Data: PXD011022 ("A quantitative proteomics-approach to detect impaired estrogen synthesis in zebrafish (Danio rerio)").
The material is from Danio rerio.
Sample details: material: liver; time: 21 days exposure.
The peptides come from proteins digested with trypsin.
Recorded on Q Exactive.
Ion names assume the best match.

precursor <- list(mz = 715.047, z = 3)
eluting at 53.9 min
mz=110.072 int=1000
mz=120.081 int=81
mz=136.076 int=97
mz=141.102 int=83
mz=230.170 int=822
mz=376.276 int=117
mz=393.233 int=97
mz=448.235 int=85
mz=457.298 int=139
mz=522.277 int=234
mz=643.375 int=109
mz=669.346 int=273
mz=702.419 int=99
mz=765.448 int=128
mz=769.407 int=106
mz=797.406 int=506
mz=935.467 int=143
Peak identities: 376.276 is y1+ +K(+229.16); 765.448 is y4+ +FQN; 393.233 is b1+ +(+229.16)-Y; 522.277 is b2+ +E; 669.346 is b3+ +F; 797.406 is b4+ +Q; 769.407 is a4+; 110.072 is imm H; 120.081 is imm F; 136.076 is imm Y; 230.170 is tag ion
Suggested sequence: (+229.16)-YEFQHPAYIFQNK(+229.16)
Confidence in the match: 99%
Elemental formula: C97[13C]8H149N21[15N]2O25; Calculated monoisotopic mass: 2142.1304 Da; Backbone bonds with an ion: 6 of 12; Protein match: Uncharacterized protein ces2b (ces2b, A0A8M9PZ17); Position in protein: 960-972; Taxon: Danio rerio; Precursor neutral mass: 2142.119 Da; Termini: one end was not made by the enzyme